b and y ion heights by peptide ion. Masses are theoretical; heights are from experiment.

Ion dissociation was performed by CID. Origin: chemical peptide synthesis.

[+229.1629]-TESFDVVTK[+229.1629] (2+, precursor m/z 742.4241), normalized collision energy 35
331.218:80 = b1
376.276:180 = y1
460.260:270 = b2
477.323:350 = y2
547.292:130 = b3
576.392:300 = y3
577.319:30 = y8++
675.460:849 = y4
694.361:120 = b4
790.487:190 = y5
809.388:999 = b5
908.456:280 = b6
937.556:130 = y6
1007.525:260 = b7
1024.588:300 = y7
1108.572:60 = b8
1153.630:120 = y8

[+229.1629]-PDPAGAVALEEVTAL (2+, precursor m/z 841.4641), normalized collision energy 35
661.340:666 = y6
738.398:666 = b6
1021.588:999 = b9
1150.631:666 = b10

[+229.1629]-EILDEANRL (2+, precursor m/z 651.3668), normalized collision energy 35
288.203:10 = y2
359.213:160 = b1
402.246:10 = y3
472.297:150 = b2
473.283:240 = y4
585.381:340 = b3
602.326:789 = y5
700.408:999 = b4
717.353:70 = y6
829.450:260 = b5
830.437:210 = y7
900.488:100 = b6
943.521:130 = y8
1014.531:50 = b7

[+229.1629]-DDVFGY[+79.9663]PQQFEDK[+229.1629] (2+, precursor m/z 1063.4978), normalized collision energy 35
345.197:50 = b1
376.276:220 = y1
460.224:210 = b2
491.303:60 = y2
559.292:90 = b3
560.795:40 = y7++
620.345:60 = y3
706.361:150 = b4
710.821:10 = y9++
763.382:80 = b5
767.414:100 = y4
784.355:40 = y10++
833.889:30 = y11++
891.403:340 = y12++
895.472:50 = y5
1006.412:649 = b6
1023.531:999 = y6
1103.465:40 = b7
1120.584:410 = y7
1231.523:50 = b8
1359.582:50 = b9
1363.613:50 = y8
1420.635:130 = y9
1506.650:40 = b10
1567.703:90 = y10
1635.693:60 = b11
1666.772:70 = y11
1750.720:170 = b12
1781.798:60 = y12

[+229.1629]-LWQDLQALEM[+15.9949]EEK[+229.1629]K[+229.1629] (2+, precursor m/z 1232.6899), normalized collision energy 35
343.254:38 = b1
376.276:115 = y1
529.334:115 = b2
657.392:154 = b3
733.534:346 = y2
772.419:999 = b4
846.984:154 = y10++
862.576:230 = y3
885.503:269 = b5
991.619:154 = y4
1013.562:615 = b6
1045.056:77 = b13++
1061.566:115 = y13++
1084.599:423 = b7
1138.654:154 = y5
1197.683:346 = b8
1267.697:77 = y6
1326.725:346 = b9
1380.781:115 = y7
1451.818:154 = y8
1473.761:38 = b10
1579.877:38 = y9
1602.803:77 = b11
1692.961:192 = y10
1731.846:77 = b12
1807.988:38 = y11

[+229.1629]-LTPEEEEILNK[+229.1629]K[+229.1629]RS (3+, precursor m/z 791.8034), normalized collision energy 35
343.254:195 = b1
444.302:217 = b2
488.837:43 = y4++
545.858:43 = y5++
602.401:87 = y6++
619.409:87 = y3
658.943:348 = y7++
670.397:174 = b4
723.464:348 = y8++
799.440:109 = b5
852.506:261 = y10++
878.001:43 = b11++
917.028:65 = y11++
928.482:130 = b6
965.554:999 = y12++
976.667:43 = y4
1016.078:369 = y13++
1056.630:130 = b12++
1057.525:261 = b7
1090.710:130 = y5
1170.609:43 = b8
1203.794:65 = y6
1283.693:22 = b9